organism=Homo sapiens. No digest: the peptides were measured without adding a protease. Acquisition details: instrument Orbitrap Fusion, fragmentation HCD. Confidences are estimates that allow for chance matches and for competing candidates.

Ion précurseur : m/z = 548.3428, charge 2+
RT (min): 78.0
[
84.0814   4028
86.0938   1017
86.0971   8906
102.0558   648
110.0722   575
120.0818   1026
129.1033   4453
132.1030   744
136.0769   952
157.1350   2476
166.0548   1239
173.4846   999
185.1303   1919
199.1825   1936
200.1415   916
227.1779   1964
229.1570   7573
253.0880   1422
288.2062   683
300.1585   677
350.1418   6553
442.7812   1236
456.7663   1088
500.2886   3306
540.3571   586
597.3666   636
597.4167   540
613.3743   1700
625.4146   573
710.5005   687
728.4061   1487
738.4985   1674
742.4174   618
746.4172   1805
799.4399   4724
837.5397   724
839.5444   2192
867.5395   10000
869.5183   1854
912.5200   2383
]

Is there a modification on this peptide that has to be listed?
No, none to report.

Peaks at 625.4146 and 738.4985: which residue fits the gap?
The distance between the peaks is 113.0839, which fits the residue mass of leucine or isoleucine (L/I), 113.0841.

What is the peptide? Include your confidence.
ILIRELEPL [near certain]

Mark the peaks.
132.10	y1
229.16	y2
869.52	y7
227.18	b2
625.41	b5
738.50	b6
867.54	b7
199.18	a2
597.42	a5
710.50	a6
839.54	a7
86.10	immonium L/I
102.06	immonium E

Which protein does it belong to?
3-keto-steroid reductase/17-beta-hydroxysteroid dehydrogenase 7 (HSD17B7, P56937), residues 148 to 156.

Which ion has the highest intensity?
mz=867.5395; ion=b7; description=the first 7 residues (ILIRELE), charge 1+